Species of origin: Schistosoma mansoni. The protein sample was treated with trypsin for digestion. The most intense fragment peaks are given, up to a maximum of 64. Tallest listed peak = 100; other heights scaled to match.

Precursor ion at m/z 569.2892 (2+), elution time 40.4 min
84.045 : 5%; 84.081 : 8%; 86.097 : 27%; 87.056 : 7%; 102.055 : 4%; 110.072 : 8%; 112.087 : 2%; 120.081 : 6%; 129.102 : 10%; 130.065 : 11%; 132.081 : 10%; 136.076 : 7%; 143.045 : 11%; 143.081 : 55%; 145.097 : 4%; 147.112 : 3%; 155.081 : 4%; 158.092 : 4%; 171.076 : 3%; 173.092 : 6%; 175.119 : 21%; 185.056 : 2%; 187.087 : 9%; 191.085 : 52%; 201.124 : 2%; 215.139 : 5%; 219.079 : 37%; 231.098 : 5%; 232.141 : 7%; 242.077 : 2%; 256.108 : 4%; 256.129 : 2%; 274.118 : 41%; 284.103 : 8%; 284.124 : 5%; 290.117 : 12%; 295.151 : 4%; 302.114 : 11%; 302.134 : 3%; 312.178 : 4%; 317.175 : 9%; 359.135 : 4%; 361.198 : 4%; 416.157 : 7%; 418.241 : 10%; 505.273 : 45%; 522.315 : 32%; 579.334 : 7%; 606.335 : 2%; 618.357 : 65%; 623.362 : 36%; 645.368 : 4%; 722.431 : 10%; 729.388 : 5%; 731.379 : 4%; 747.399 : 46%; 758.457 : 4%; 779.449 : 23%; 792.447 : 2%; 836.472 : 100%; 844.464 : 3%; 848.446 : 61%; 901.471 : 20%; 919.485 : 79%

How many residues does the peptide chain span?
10 amino acid residues.

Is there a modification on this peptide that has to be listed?
No modification to report.

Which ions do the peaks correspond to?
175.119 = y1 +R, 312.178 = y2 +H, 522.315 = y4 +PL, 623.362 = y5 +T, 722.431 = y6 +V, 779.449 = y7 +G, 836.472 = y8 +G, 302.114 = b2 +DW, 359.135 = b3 +G, 416.157 = b4 +G, 158.092 = y1-NH3, 295.151 = y2-NH3, 606.335 = y5-NH3, 284.103 = b2-H2O, 274.118 = a2, 86.097 = Imm-L/I, 110.072 = Imm-H, 112.087 = Imm-R-NH3

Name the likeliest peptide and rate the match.
DWGGVTPLHR, 90%
Probable co-eluting peptide: SMATELSSVGR (2+), giving 219.079 = b2, 232.141 = y2, 290.117 = b3, 418.241 = y4, 505.273 = y5, 618.357 = y6, 747.399 = y7, 848.446 = y8, 919.485 = y9